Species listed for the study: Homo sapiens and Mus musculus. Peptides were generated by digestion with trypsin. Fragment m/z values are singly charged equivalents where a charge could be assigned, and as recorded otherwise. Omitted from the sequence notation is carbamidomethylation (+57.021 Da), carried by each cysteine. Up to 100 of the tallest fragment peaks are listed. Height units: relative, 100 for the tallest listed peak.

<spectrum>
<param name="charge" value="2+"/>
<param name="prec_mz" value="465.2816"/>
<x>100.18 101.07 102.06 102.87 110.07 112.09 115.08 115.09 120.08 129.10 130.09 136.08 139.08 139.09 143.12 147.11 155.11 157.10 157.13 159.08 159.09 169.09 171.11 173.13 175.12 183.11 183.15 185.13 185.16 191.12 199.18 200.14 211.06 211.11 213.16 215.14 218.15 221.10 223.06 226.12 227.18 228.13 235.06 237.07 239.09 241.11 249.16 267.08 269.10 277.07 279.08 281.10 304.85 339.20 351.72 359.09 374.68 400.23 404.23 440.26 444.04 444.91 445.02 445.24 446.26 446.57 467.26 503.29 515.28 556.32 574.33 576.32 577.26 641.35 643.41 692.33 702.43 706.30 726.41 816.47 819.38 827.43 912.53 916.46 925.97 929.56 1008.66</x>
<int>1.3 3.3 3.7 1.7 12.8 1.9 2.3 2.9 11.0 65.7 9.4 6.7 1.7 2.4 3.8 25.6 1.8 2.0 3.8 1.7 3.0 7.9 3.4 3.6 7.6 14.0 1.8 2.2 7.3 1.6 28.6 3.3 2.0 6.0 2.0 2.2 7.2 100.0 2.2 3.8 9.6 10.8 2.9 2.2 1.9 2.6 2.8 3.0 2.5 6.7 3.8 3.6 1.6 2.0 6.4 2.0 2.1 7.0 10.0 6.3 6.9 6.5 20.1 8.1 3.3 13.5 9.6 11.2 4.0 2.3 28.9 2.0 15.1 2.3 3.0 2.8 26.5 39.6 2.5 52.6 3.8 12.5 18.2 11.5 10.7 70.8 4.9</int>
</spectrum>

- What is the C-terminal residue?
  K, lysine.

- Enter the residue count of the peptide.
  The peptide has 8 residues.

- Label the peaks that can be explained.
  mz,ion
147.11,y(1)
218.15,y(2)
404.23,y(3)
503.29,y(4)
574.33,y(5)
702.43,y(6)
351.72,y(6)(2+)
816.47,y(7)
228.13,b(2)
129.10,y(1)-H2O
130.09,y(1)-NH3
400.23,y(7)-NH3(2+)
211.11,b(2)-NH3
339.20,b(3)-NH3
200.14,a(2)
929.56,prec
159.09,W immonium

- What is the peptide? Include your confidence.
  LNKAVWAK
Confidence: secure